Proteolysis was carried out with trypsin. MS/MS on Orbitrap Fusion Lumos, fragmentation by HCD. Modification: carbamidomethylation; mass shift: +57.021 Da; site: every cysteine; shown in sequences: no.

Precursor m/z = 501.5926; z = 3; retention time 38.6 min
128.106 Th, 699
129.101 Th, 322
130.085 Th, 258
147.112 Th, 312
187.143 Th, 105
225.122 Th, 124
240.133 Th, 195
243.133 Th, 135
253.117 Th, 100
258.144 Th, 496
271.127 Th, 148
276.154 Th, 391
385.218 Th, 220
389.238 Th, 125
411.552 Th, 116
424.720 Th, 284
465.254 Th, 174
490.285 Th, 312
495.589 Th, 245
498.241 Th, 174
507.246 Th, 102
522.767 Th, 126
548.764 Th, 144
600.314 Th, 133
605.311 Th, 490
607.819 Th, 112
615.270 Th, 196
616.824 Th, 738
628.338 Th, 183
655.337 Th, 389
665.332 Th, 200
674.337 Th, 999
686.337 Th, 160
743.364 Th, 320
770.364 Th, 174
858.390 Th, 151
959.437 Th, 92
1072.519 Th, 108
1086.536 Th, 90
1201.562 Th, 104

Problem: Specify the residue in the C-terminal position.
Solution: Lysine, i.e. K.

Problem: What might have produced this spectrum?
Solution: [+42.0106]-LDLRDDKDTIEK (0.90)

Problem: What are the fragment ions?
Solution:
y1	147.112
y2	276.154
y3	389.238
y4	490.285
y5	605.311
y7(2+)	424.720
y10(2+)	616.824
y10(3+)	411.552
y11(2+)	674.337
b2	271.127
b5	655.337
b6	770.364
b8(2+)	507.246
y1-H2O	129.101
y1-NH3	130.085
y2-H2O	258.144
y10-H2O(2+)	607.819
y11-H2O(2+)	665.332
b2-H2O	253.117
b8-H2O(2+)	498.241
b9-H2O(2+)	548.764
a1	128.106
a2	243.133
precursor-H2O(3+)	495.589
int(DLR)	385.218